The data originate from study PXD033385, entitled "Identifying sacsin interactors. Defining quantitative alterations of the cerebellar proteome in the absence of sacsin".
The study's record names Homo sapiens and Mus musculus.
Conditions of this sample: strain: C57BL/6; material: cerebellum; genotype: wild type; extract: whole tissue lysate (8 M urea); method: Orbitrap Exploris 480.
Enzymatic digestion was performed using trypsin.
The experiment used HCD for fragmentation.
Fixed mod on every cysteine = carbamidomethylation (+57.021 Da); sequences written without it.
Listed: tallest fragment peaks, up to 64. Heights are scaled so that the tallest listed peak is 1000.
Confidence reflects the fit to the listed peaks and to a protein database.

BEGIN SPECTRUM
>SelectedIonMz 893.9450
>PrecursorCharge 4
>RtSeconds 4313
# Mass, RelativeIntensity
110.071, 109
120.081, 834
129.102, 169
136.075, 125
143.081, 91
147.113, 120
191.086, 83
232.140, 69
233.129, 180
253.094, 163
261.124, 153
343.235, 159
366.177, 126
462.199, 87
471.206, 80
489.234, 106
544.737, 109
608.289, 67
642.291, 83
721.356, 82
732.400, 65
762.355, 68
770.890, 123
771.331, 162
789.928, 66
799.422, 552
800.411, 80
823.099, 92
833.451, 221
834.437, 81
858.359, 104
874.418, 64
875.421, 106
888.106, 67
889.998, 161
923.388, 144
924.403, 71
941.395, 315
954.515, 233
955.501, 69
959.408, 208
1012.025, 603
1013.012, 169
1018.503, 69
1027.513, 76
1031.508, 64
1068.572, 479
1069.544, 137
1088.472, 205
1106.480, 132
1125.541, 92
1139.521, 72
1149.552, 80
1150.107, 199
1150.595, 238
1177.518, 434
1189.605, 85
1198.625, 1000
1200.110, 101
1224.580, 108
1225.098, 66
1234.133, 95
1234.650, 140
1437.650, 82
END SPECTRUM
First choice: DHLFEESTFAPYIDELSDEQHRVSLVTAPVK [99%]
PTMs: none
Formula: C160H242N40O53
Theoretical neutral mass: 3571.7471 Da
Backbone bonds with an ion: 17 of 30
Neutral mass: 3571.751 Da
Residues whose order the peaks leave open: D1-H2, F4-E5, D18-A28, P29-V30
Labelled peaks: y1 = 147.11; y3 = 343.24; y14²⁺ = 789.93; y15²⁺ = 833.45; y16²⁺ = 890.00; y17²⁺ = 954.52; y18²⁺ = 1012.03; y19²⁺ = 1068.57; y20²⁺ = 1150.11; y21²⁺ = 1198.63; y21³⁺ = 799.42; y22²⁺ = 1234.13; y22³⁺ = 823.10; b2 = 253.09; b3 = 366.18; b5 = 642.29; b6 = 771.33; b7 = 858.36; b8 = 959.41; b9 = 1106.48; b10 = 1177.52; b12 = 1437.65; y1-H2O = 129.10; y21-H2O²⁺ = 1189.61; b8-H2O = 941.40; b8-H2O²⁺ = 471.21; b9-H2O = 1088.47; b9-H2O²⁺ = 544.74; int. PY-CO = 233.13; int. PY = 261.12; int. PYID = 489.23; imm H = 110.07; imm F = 120.08; imm Y = 136.08